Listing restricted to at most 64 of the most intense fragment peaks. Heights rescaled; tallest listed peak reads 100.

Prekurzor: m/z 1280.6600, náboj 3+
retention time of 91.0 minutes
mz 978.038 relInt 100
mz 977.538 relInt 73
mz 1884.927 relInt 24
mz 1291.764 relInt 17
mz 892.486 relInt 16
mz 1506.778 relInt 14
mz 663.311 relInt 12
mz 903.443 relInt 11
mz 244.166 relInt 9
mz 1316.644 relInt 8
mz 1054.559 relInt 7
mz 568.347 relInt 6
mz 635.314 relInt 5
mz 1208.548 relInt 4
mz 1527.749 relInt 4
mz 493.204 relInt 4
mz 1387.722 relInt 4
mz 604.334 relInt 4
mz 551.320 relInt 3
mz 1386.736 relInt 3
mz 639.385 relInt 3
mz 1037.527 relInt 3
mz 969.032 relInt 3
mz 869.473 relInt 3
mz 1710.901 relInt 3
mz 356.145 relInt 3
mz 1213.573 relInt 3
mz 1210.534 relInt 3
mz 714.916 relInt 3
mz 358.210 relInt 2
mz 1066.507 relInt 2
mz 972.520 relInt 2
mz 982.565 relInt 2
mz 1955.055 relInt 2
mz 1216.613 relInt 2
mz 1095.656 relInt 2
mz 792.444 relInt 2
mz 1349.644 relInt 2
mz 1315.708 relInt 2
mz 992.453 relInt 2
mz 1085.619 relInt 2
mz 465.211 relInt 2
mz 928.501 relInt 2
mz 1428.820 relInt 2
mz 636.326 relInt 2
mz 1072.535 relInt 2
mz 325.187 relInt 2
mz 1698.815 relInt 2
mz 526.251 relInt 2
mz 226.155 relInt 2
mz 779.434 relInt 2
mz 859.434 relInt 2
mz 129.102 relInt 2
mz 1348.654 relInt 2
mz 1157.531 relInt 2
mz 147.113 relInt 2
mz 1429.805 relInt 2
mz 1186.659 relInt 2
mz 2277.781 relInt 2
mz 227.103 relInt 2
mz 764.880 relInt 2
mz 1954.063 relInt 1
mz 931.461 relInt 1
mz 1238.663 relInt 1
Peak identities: y18 2+ iso1 = 978.038, y18 2+ = 977.538, y12 = 1291.764, y16 2+ = 892.486, y2 = 244.166, y5 = 568.347, internal-PEEH = 493.204, y5-NH3 = 551.320, y6 = 639.385, y18-NH3 2+ = 969.032, y8 = 869.473, internal-PEE = 356.145, y13 2+ = 714.916, y3 = 358.210, y9 = 982.565, y18 iso1 = 1955.055, y10 = 1095.656, y23 2+ = 1315.708, y13 = 1428.820, internal-PLN = 325.187, y2-H2O = 226.155, y14 2+ = 779.434, y1-H2O = 129.102, y1 = 147.113, y18 = 1954.063
Rank 1: MEKIWHHTFYN(+0.98)ELRVAPEEHPVLLTEAPLNPK
Confidence: 45%
Alternatives: MEKIWHHTFYNELRVAPEEHPVLLTEAPLNPK selected as M+1 (45%)
Either deamidation, or the instrument picked a heavier isotope.
Measured neutral mass: 3838.958 Da

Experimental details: Sample source (organism): Homo sapiens. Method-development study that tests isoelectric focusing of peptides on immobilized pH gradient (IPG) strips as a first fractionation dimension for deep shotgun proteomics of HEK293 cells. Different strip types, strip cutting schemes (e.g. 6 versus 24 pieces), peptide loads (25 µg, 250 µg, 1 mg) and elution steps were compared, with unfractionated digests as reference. Experimental condition: run type: fraction series; strain: HEK293; material: cells; dose: 250 µg peptide; fraction: 03. Fragmentation type: HCD.